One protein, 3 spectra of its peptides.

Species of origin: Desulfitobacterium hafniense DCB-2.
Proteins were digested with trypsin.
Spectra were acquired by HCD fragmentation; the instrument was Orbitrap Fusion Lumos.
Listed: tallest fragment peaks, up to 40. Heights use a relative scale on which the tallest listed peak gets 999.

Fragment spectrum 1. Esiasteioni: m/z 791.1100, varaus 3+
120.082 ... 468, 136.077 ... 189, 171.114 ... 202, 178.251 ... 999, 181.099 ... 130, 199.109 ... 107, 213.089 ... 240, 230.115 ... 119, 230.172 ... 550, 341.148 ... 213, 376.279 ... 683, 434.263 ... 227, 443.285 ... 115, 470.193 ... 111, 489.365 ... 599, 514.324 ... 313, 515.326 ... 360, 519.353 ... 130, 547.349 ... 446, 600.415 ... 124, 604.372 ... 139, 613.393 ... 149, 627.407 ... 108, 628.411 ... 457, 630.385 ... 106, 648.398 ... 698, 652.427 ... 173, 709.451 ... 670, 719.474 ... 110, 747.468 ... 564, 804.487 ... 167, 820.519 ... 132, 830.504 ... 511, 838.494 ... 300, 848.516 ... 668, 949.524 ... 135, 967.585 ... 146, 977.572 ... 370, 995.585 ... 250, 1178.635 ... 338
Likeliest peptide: (+229.16)-FGITVTFPTPDQEGYLK(+229.16)
Certainty: very strong
Annotated peaks: 376.279 -> y1 +K(+229.16); 489.365 -> y2 +L; 652.427 -> y3 +Y; 709.451 -> y4 +G; 838.494 -> y5 +E; 1178.635 -> y8 +PDQ; 434.263 -> b2 +(+229.16)-FG; 547.349 -> b3 +I; 648.398 -> b4 +T; 747.468 -> b5 +V; 848.516 -> b6 +T; 995.585 -> b7 +F; 949.524 -> y6-NH3; 630.385 -> b4-H2O; 830.504 -> b6-H2O; 977.572 -> b7-H2O; 519.353 -> a3; 719.474 -> a5; 820.519 -> a6; 967.585 -> a7; 171.114 -> internal GI; 181.099 -> internal PT-H2O; 199.109 -> internal PT; 213.089 -> internal PD; 341.148 -> internal PDQ; 470.193 -> internal PDQE; 120.082 -> imm(F); 136.077 -> imm(Y); 230.172 -> tag ion

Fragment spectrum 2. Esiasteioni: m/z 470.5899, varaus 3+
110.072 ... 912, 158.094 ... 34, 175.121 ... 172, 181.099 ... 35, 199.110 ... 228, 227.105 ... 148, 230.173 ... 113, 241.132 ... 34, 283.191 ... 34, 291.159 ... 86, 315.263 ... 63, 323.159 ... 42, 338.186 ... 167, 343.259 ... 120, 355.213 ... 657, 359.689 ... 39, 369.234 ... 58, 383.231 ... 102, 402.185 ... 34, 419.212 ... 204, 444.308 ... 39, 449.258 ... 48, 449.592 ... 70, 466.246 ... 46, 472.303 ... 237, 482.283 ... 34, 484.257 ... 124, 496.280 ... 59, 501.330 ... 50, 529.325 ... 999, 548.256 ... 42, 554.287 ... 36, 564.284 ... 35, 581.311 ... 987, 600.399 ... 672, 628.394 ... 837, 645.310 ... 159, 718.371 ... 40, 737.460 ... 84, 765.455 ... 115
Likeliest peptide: (+229.16)-LEGVHPEPM(+15.99)R
Certainty: very strong
Annotated peaks: 175.121 -> y1 +R; 419.212 -> y3 +PM(+15.99); 548.256 -> y4 +E; 645.310 -> y5 +P; 323.159 -> y5 2+; 343.259 -> b1 +(+229.16)-L; 472.303 -> b2 +E; 529.325 -> b3 +G; 628.394 -> b4 +V; 765.455 -> b5 +H; 383.231 -> b5 2+; 496.280 -> b7 2+ +PE; 158.094 -> y1-NH3; 355.213 -> y3-CH4SO; 402.185 -> y3-NH3; 484.257 -> y4-CH4SO; 581.311 -> y5-CH4SO; 291.159 -> y5-CH4SO 2+; 718.371 -> y6-CH4SO; 315.263 -> a1; 444.308 -> a2; 501.330 -> a3; 600.399 -> a4; 737.460 -> a5; 449.258 -> prec-CH4SO 3+; 199.110 -> internal PE-CO; 227.105 -> internal PE; 110.072 -> imm(H); 230.173 -> tag ion; 449.592 -> prec-CH4SO 3+ iso1

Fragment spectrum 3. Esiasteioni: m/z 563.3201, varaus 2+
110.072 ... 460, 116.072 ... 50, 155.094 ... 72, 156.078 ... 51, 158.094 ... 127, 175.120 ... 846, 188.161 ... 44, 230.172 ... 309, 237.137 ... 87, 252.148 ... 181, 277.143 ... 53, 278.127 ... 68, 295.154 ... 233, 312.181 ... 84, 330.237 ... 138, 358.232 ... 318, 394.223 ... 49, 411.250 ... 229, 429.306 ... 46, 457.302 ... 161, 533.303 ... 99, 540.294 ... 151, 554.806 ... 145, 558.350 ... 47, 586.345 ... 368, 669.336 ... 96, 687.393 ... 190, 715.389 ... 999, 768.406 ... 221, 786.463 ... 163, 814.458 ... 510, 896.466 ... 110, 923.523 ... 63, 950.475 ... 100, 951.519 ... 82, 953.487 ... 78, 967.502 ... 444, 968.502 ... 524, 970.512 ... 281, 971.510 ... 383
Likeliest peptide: (+229.16)-QVEEVHR
Certainty: very strong
Annotated peaks: 175.120 -> y1 +R; 312.181 -> y2 +H; 411.250 -> y3 +V; 540.294 -> y4 +E; 669.336 -> y5 +E; 768.406 -> y6 +V; 358.232 -> b1 +(+229.16)-Q; 457.302 -> b2 +V; 586.345 -> b3 +E; 715.389 -> b4 +E; 814.458 -> b5 +V; 951.519 -> b6 +H; 158.094 -> y1-NH3; 295.154 -> y2-NH3; 394.223 -> y3-NH3; 330.237 -> a1; 429.306 -> a2; 558.350 -> a3; 687.393 -> a4; 786.463 -> a5; 923.523 -> a6; 554.806 -> prec-NH3 2+; 237.137 -> internal VH; 110.072 -> imm(H); 230.172 -> tag ion

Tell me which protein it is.
AAA+ ATPase domain-containing protein (Dhaf_3284, B8G2F2).

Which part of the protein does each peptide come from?
LEGVHPEPMR (223-232), QVEEVHR (369-375), FGITVTFPTPDQEGYLK (389-405).

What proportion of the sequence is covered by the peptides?
The peptides include 34 of the 459 residues of the protein (7%).